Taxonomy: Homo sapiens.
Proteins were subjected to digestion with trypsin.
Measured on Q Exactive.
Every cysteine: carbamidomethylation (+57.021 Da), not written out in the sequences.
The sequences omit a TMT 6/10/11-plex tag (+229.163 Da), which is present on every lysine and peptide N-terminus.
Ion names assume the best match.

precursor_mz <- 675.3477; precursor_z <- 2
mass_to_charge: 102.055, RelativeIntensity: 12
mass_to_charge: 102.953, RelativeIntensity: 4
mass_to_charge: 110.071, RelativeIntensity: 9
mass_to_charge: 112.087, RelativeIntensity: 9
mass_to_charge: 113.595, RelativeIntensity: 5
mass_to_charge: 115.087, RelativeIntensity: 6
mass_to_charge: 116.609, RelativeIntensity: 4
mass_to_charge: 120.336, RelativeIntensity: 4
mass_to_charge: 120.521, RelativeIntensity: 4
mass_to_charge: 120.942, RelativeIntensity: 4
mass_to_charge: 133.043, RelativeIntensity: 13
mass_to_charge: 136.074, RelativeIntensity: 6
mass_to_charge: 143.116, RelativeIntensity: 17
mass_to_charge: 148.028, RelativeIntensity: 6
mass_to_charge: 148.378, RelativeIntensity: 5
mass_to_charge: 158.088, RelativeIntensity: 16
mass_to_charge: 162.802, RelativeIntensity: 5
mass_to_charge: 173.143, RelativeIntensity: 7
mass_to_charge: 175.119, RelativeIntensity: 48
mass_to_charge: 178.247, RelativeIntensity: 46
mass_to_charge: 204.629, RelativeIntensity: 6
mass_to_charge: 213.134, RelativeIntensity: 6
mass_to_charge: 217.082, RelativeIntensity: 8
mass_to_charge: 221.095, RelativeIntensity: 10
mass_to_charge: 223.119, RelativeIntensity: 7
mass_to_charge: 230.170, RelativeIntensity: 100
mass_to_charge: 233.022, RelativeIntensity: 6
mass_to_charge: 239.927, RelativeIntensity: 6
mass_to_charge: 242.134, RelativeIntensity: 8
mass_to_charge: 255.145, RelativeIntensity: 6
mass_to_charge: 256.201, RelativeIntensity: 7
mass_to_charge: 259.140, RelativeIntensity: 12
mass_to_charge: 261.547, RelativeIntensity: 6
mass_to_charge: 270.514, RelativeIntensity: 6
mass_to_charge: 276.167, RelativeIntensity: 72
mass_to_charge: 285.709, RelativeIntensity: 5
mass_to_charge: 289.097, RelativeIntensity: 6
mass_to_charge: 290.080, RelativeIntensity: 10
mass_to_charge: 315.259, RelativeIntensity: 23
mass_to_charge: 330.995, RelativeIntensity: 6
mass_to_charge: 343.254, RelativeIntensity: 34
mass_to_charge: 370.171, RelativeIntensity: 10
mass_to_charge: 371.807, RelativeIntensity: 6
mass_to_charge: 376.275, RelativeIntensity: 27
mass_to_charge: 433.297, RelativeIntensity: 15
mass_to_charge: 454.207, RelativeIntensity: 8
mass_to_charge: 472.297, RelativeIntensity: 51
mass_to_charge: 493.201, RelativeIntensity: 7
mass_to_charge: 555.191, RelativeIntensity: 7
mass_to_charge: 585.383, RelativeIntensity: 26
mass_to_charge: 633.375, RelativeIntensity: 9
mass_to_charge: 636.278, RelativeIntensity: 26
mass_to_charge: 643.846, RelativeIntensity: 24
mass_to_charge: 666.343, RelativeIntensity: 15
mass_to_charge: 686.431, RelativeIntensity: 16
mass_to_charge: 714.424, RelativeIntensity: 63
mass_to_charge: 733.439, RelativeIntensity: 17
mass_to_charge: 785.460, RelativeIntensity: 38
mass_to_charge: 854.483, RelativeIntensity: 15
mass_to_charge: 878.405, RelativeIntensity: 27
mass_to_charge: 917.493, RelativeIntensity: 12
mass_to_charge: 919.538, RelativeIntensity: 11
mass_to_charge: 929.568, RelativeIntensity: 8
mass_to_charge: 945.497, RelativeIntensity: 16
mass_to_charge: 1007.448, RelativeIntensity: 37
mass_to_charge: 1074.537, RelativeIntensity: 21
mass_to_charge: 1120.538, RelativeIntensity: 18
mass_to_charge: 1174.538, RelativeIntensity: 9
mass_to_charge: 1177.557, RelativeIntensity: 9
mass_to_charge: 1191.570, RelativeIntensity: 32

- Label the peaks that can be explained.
  175.119: y(1), 276.167: y(2), 636.278: y(5), 878.405: y(7), 1007.448: y(8), 343.254: b(1), 472.297: b(2), 585.383: b(3), 714.424: b(4), 785.460: b(5), 945.497: b(6), 1074.537: b(7), 259.140: y(2)-17, 315.259: a(1), 686.431: a(4), 917.493: a(6), 666.343: precursor-18(2+), 290.080: int(CE), 102.055: immonium E, 112.087: immonium R-17, 133.043: immonium C(cam), 230.170: cleaved tag

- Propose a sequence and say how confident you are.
  1) LQ[Deamidated]LEACETR [99%]

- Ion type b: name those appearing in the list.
  b1, b2, b3, b4, b5, b6 and b7.